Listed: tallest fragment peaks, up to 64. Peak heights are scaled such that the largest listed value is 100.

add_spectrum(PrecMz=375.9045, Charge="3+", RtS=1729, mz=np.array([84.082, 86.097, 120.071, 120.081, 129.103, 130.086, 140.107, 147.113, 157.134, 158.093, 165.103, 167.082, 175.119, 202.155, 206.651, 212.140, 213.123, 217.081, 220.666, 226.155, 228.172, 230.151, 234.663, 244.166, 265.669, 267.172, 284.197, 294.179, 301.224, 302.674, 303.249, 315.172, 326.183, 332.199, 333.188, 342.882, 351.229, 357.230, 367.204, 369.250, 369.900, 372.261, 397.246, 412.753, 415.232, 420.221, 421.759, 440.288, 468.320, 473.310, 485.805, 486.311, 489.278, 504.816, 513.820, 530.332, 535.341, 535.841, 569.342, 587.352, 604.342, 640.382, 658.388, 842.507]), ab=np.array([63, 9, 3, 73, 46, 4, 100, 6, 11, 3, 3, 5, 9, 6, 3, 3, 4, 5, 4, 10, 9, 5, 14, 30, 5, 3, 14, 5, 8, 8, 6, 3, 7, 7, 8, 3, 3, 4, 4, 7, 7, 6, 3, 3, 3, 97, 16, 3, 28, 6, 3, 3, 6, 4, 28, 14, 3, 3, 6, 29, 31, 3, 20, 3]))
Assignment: VK(+56.03)K(+56.03)AGGTKPK
Match confidence: 90%
Modifications: propionylation on K2 and propionylation on K3 | Calculated mass: 1124.6917 Da | Precursor error: -0.1 ppm | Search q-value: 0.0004 | Precursor neutral mass: 1124.692 Da
Assignments: 147.113 [y1], 244.166 [y2], 372.261 [y3], 473.310 [y4], 530.332 [y5], 265.669 [y5²⁺], 587.352 [y6], 294.179 [y6²⁺], 658.388 [y7], 842.507 [y8], 421.759 [y8²⁺], 513.820 [y9²⁺], 342.882 [y9³⁺], 284.197 [b2], 468.320 [b3], 234.663 [b3²⁺], 129.103 [y1-H2O], 130.086 [y1-NH3], 226.155 [y2-H2O], 569.342 [y6-H2O], 640.382 [y7-H2O], 412.753 [y8-H2O²⁺], 504.816 [y9-H2O²⁺], 267.172 [b2-NH3], 369.900 [parent-H2O³⁺], 440.288 [internal-K(+56.03)K(+56.03)A], 84.082 [immonium K-NH3]

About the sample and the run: The sample is from Homo sapiens. The study asks how pediatric glioma histone H3.3 mutations (K27M, G34R, G34V) affect histone modifications alongside aberrant DNA repair. U2OS cells expressing SNAP-tagged wild-type or mutant H3.3 were extracted, and histone bands were profiled for post-translational modifications by label-free LC-MS/MS, with solvent blanks included. Conditions of this sample: strain: U2OS; material: cells (histone gel bands from total extract). Cleavage enzyme: trypsin. MS2 spectra: HCD, acquired on Q Exactive HF.